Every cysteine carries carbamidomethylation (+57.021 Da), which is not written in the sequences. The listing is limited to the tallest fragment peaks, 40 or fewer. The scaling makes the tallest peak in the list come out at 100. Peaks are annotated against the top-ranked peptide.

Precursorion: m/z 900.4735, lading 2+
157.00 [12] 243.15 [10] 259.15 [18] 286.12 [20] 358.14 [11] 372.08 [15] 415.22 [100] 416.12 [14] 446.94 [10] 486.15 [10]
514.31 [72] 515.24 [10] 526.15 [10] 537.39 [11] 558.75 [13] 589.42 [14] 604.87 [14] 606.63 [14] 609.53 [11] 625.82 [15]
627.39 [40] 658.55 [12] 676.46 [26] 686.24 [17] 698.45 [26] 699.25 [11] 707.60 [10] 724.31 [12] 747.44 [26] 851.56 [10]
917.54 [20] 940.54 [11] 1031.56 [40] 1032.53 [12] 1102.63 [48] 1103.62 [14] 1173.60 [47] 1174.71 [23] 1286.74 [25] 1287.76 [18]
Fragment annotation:
415.22	b(3)
514.31	b(4)
1102.63	y(11)
1173.60	y(12)
627.39	b(5)
1031.56	y(10)
698.45	b(6)
747.44	y(7)
676.46	y(6)
1286.74	y(13)
1174.71	y(12) isotope
286.12	b(2)
917.54	y(9)
1287.76	y(13) isotope
1103.62	y(11) isotope
589.42	y(5)
416.12	b(3) isotope
1032.53	y(10) isotope
940.54	b(9)
699.25	b(6) isotope
515.24	b(4) isotope
Best hit: (carb)-IEEVLAANGIASLEEAK (highly likely)
Calculated mass: 1798.9313 Da
Mass error: +0.7 ppm
Matched intensity: 73%
Bond coverage: 11 of 16
Neutral mass: 1798.932 Da

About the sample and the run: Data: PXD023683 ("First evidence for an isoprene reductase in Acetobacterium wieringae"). Sample conditions: organism: enrichment culture (Acetobacterium wieringae and Comamonas sp.); material: cells; medium: H2/bicarbonate minimal medium; treatment: isoprene; time: 10 days. The protease used was trypsin. Instrument and fragmentation method: Orbitrap Fusion Lumos, HCD. The fragment scans are low resolution (about ±0.5 m/z).